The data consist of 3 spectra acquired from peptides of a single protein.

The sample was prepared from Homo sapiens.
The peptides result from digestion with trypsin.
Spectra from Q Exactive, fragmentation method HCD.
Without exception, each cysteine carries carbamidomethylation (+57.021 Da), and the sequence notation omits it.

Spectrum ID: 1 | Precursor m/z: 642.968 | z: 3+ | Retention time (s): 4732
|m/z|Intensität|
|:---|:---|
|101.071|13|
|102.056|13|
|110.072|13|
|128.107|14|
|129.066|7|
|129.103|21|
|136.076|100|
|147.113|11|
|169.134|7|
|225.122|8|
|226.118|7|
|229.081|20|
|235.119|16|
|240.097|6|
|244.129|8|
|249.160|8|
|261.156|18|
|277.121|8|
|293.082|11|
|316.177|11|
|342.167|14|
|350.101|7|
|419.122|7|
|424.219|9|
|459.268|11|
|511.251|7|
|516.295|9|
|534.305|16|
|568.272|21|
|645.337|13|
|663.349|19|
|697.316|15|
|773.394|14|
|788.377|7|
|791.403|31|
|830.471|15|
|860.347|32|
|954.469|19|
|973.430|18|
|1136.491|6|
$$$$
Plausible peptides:
* HPVSLEQYLM[+31.9898]EGSYNK, probability 90%
Interpreted peaks:
m/z 101.071: immonium Q
m/z 102.056: immonium E
m/z 110.072: immonium H
m/z 129.103: y1-H2O
m/z 136.076: immonium Y
m/z 147.113: y1
m/z 235.119: b2
m/z 244.129: y2-NH3
m/z 261.156: y2
m/z 277.121: int. LM[+31.9898]
m/z 293.082: int. M[+31.9898]E
m/z 316.177: b3-H2O
m/z 350.101: int. M[+31.9898]EG
m/z 424.219: y3
m/z 511.251: y4
m/z 516.295: b5-H2O
m/z 534.305: b5
m/z 568.272: y5
m/z 645.337: b6-H2O
m/z 663.349: b6
m/z 697.316: y6
m/z 773.394: b7-H2O
m/z 791.403: b7
m/z 860.347: y7
m/z 954.469: b8
m/z 973.430: y8
m/z 1136.491: y9

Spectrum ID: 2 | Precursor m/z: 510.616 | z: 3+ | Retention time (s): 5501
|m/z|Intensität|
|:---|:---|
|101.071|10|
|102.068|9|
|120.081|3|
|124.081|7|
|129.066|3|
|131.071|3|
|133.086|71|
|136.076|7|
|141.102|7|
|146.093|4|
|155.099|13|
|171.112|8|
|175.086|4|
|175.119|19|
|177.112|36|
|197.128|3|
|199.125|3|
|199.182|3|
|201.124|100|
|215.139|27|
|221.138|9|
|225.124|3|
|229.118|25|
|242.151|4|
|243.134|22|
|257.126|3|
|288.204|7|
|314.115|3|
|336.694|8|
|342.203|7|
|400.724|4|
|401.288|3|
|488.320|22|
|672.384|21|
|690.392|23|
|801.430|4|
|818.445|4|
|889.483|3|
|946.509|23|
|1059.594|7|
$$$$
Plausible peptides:
* DILEIGAQW[+15.9949]SILR, probability 90%
Interpreted peaks:
m/z 101.071: immonium Q
m/z 129.066: int. GA
m/z 171.112: int. IG
m/z 175.119: y1
m/z 201.124: a2
m/z 215.139: int. LE-CO
m/z 225.124: int. LE-H2O
m/z 229.118: b2
m/z 242.151: int. IGA
m/z 243.134: int. LE
m/z 257.126: int. GAQ
m/z 288.204: y2
m/z 336.694: y5-H2O^2
m/z 342.203: b3
m/z 400.724: y6-H2O^2
m/z 401.288: y3
m/z 488.320: y4
m/z 672.384: y5-H2O
m/z 690.392: y5
m/z 801.430: y6-NH3
m/z 818.445: y6
m/z 889.483: y7
m/z 946.509: y8
m/z 1059.594: y9

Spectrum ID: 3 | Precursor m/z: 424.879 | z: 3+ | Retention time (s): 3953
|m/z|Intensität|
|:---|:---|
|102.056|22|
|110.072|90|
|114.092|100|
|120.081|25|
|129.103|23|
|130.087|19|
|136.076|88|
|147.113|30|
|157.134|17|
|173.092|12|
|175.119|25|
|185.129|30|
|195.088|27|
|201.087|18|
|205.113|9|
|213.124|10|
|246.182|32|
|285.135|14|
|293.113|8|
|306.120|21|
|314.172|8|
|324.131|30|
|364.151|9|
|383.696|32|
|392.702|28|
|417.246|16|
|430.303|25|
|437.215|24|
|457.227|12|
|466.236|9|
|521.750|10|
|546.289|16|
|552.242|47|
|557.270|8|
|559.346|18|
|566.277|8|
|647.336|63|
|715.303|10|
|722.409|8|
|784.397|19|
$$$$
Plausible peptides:
* [+42.0106]-VAEFHTELER, probability 85%
Interpreted peaks:
m/z 102.056: immonium E
m/z 110.072: immonium H
m/z 114.092: a1
m/z 120.081: immonium F
m/z 173.092: int. AE-CO
m/z 175.119: y1
m/z 185.129: a2
m/z 201.087: int. AE
m/z 213.124: b2
m/z 285.135: int. FH
m/z 314.172: a3
m/z 383.696: y6-H2O^2
m/z 392.702: y6^2
m/z 417.246: y3
m/z 457.227: y7-H2O^2
m/z 466.236: y7^2
m/z 521.750: y8-H2O^2
m/z 546.289: y4
m/z 557.270: y9-H2O^2
m/z 566.277: y9^2
m/z 647.336: y5
m/z 784.397: y6

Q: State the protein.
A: 26S proteasome non-ATPase regulatory subunit 8 (PSMD8, P48556).

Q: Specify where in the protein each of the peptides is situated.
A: DILEIGAQWSILR (146-158), VAEFHTELER (205-214), HPVSLEQYLMEGSYNK (228-243).

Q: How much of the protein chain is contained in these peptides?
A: 11% coverage, from 39 of 350 residues.